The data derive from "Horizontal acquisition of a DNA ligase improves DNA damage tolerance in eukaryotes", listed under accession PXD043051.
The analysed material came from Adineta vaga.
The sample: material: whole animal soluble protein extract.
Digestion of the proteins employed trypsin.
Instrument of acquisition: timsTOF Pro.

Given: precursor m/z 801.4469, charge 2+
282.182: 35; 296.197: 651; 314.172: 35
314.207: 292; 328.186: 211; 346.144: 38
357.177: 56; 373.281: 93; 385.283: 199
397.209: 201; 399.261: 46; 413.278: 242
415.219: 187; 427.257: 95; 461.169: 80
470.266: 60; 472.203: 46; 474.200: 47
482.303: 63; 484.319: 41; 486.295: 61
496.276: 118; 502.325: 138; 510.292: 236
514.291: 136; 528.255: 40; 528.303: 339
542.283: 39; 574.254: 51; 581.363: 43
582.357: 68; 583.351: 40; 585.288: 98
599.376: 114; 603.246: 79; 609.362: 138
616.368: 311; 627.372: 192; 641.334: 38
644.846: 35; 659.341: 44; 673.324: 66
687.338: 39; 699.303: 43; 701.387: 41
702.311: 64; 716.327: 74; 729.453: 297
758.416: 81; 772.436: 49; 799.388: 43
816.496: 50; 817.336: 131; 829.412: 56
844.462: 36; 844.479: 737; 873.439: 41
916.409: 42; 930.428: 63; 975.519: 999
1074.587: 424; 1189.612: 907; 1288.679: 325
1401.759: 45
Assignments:
373.281  y(3)
502.325  y(4)
616.368  y(5)
729.453  y(6)
844.479  y(7)
975.519  y(8)
1074.587  y(9)
1189.612  y(10)
1288.679  y(11)
644.846  y(11)^2+
1401.759  y(12)
701.387  y(12)^2+
314.207  b(3)
413.278  b(4)
528.303  b(5)
627.372  b(6)
758.416  b(7)
873.439  b(8)
484.319  y(4)-H2O
296.197  b(3)-H2O
510.292  b(5)-H2O
609.362  b(6)-H2O
385.283  a(4)
599.376  a(6)
314.172  int VDV
328.186  int LVD
346.144  int DVM
357.177  int LNE
415.219  int SLVD
427.257  int LVDV
461.169  int DVMD
472.203  int DLNE
474.200  int MDLN
Plausible peptides:
1. LSLVDVMDLNELLK: 99%
Chemical formula: C71H124N16O23S | Calculated monoisotopic mass: 1600.8746 Da | Precursor error: +2.9 ppm | Explained intensity: 79% | Cleavages seen: 10 of 13 | Measured neutral mass: 1600.879 Da | Stretches of unproven order: L1-S2, L12-K14